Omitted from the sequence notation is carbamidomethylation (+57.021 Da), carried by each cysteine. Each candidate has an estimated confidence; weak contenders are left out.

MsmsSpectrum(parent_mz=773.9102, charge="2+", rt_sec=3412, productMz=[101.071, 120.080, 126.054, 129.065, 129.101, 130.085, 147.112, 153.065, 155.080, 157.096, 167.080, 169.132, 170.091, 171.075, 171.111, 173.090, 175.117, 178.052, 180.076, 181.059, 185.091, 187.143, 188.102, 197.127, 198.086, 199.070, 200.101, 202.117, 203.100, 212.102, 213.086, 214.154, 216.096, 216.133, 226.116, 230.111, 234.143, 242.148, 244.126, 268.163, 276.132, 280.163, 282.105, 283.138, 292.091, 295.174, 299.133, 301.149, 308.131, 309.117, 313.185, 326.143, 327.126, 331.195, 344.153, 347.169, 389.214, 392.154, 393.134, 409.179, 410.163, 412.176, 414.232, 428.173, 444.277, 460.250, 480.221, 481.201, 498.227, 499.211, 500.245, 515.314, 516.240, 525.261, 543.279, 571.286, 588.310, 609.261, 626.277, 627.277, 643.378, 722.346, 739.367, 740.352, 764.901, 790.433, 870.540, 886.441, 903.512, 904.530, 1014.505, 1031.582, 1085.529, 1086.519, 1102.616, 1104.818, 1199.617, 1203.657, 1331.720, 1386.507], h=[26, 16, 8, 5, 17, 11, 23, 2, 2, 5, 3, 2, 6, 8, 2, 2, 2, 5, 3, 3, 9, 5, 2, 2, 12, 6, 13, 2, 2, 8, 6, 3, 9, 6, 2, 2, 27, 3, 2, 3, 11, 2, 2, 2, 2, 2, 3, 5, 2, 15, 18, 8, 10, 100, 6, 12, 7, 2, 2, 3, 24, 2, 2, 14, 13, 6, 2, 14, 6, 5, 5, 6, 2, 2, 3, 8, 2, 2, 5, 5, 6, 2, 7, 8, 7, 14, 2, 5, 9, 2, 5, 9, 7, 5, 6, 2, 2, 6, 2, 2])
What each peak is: 147.11 y1; 234.14 y2; 331.20 y3; 444.28 y4; 515.31 y5; 643.38 y6; 790.43 y7; 1031.58 y9; 1102.62 y10; 1203.66 y11; 1331.72 y12; 216.10 b2; 344.15 b3; 516.24 b5; 129.10 y1-H2O; 130.09 y1-NH3; 216.13 y2-H2O; 313.19 y3-H2O; 198.09 b2-H2O; 199.07 b2-NH3; 326.14 b3-H2O; 327.13 b3-NH3; 428.17 b4-NH3; 498.23 b5-H2O; 499.21 b5-NH3; 739.37 b7-H2O; 740.35 b7-NH3; 886.44 b8-H2O; 1085.53 b10-H2O; 1086.52 b10-NH3; 101.07 a1; 188.10 a2; 764.90 p-H2O 2+; 155.08 internal TA-H2O; 157.10 internal PS-CO; 167.08 internal PS-H2O; 173.09 internal TA; 185.09 internal PS; 200.10 internal AQ; 202.12 internal QT-CO; 212.10 internal QT-H2O; 214.15 internal QL-CO; 230.11 internal QT; 242.15 internal QL; 276.13 internal FQ; 283.14 internal QTA-H2O; 301.15 internal QTA; 347.17 internal FQA; 389.21 internal QLF; 414.23 internal TAQL; 460.25 internal AQLF; 120.08 immonium F
Best match: QSQTAQLFQALPSK
Probability: 99%
Modifications: none; Molecular formula: C68H111N19O22; Calculated mass: 1545.8151 Da; Source protein: Large ribosomal subunit protein uL10 (rplJ, P41103); Location: 144-157; Species: Streptomyces coelicolor; Measured neutral mass: 1545.806 Da

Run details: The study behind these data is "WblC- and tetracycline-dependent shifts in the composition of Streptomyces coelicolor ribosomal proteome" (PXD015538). This one is from Streptomyces coelicolor A3(2). The digesting enzyme was trypsin. Fragmentation by HCD; spectra measured on Q Exactive.